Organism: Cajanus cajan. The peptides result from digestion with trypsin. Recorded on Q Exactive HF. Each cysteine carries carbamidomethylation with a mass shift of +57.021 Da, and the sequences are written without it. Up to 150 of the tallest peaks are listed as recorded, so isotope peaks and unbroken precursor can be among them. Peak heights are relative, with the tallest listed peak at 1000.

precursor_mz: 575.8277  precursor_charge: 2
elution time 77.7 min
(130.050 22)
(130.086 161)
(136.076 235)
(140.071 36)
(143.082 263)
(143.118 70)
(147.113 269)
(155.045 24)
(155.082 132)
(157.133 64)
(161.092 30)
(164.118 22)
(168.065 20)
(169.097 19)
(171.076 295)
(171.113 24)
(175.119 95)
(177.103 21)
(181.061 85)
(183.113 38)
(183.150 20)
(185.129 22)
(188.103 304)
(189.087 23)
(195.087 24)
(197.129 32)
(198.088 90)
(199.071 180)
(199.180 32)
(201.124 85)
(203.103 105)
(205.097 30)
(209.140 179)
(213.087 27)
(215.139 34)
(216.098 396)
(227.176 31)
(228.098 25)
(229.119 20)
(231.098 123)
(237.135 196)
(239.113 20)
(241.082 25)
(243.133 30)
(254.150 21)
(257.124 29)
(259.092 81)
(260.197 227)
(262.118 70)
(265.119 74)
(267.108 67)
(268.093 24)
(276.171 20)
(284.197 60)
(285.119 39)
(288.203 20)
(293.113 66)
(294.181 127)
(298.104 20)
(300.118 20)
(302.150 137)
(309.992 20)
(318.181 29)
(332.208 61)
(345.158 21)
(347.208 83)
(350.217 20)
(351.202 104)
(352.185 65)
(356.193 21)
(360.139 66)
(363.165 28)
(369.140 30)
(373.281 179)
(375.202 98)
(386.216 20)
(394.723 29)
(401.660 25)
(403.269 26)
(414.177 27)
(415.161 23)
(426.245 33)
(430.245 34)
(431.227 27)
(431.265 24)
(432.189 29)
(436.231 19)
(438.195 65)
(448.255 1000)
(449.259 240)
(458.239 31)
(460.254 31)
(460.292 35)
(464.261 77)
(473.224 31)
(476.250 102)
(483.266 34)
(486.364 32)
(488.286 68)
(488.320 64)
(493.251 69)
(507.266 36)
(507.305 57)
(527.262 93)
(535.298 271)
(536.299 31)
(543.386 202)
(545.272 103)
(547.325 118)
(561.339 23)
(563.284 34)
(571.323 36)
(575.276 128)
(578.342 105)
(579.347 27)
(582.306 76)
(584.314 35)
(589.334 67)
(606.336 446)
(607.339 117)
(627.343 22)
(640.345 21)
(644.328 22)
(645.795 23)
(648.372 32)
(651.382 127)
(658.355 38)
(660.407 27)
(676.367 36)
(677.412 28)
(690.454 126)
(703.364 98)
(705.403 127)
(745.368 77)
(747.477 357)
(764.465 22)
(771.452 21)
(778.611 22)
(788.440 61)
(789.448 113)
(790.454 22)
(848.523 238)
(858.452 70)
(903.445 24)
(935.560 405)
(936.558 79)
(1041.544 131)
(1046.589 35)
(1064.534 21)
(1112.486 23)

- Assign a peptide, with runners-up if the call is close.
  NTSTGFGLILK - 99%

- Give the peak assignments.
  y1-17 = 130.086, y1 = 147.113, a2 = 188.103, b2-18 = 198.088, b2-17 = 199.071, b2 = 216.098, y2 = 260.197, internal GFG = 262.118, internal GLI = 284.197, b3-18 = 285.119, internal FGL = 318.181, internal TGFG = 363.165, y3 = 373.281, internal GFGL = 375.202, internal FGLI = 431.265, y4 = 486.364, y5 = 543.386, y6 = 690.454, y7 = 747.477, y8 = 848.523, y9 = 935.560, y9+i = 936.558